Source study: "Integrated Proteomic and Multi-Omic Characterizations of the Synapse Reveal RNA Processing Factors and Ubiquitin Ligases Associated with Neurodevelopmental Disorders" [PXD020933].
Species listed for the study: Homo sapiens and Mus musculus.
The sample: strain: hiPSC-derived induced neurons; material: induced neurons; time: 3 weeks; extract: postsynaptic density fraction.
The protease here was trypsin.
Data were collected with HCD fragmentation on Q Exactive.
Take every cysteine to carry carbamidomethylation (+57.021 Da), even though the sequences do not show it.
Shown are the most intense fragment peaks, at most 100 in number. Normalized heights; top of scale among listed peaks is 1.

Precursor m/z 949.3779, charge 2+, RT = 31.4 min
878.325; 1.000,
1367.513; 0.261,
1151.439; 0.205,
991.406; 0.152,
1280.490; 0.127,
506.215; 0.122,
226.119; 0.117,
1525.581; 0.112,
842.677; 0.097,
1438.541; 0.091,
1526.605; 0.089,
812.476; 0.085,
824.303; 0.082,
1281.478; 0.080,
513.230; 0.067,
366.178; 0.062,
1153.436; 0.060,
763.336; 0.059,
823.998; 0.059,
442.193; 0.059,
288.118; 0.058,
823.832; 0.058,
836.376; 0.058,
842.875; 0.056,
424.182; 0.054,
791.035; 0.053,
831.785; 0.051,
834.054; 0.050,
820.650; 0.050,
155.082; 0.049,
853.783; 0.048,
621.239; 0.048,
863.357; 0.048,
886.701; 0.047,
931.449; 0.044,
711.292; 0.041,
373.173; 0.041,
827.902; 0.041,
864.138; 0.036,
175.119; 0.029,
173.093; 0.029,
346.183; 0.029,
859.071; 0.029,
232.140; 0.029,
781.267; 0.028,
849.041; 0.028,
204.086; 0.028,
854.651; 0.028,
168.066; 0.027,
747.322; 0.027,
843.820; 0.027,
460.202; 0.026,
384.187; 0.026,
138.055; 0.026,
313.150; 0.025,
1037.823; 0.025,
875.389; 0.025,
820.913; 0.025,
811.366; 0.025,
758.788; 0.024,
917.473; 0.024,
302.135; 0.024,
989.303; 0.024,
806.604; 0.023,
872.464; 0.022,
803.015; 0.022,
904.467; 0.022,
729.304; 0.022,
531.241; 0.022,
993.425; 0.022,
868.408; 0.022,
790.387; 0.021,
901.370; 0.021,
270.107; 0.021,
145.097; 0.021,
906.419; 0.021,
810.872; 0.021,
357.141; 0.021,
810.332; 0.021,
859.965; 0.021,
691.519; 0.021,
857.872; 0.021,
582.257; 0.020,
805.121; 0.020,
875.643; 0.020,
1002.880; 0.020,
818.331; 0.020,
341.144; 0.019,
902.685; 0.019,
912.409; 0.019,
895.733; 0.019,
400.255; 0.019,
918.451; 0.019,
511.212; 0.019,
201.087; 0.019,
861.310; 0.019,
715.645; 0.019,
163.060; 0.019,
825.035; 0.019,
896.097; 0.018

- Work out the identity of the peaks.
  175.119 is y1 +R; 232.140 is y2 +G; 346.183 is y3 +N; 506.215 is y4 +C; 621.239 is y5 +D; 781.267 is y6 +C; 878.325 is y7 +P; 991.406 is y8 +L; 1151.439 is y9 +C; 1280.490 is y10 +E; 1367.513 is y11 +S; 1438.541 is y12 +A; 1525.581 is y13 +S; 173.093 is b2 +AT; 373.173 is b4 +AE; 460.202 is b5 +S; 531.241 is b6 +A; 747.322 is b8 +SE; 155.082 is b2-18; 226.119 is b3-18; 442.193 is b5-18; 513.230 is b6-18; 729.304 is b8-18; 145.097 is a2; 201.087 is internal-AE; 270.107 is internal-AES-18; 288.118 is internal-AES; 302.135 is internal-TAE

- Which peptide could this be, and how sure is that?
    ATAESASECLPCDCNGR	0.99

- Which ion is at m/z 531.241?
  That's b6 at m/z 531.241, in other words the first 6 residues (ATAESA), charge 1+.

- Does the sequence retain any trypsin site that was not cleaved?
  No, none.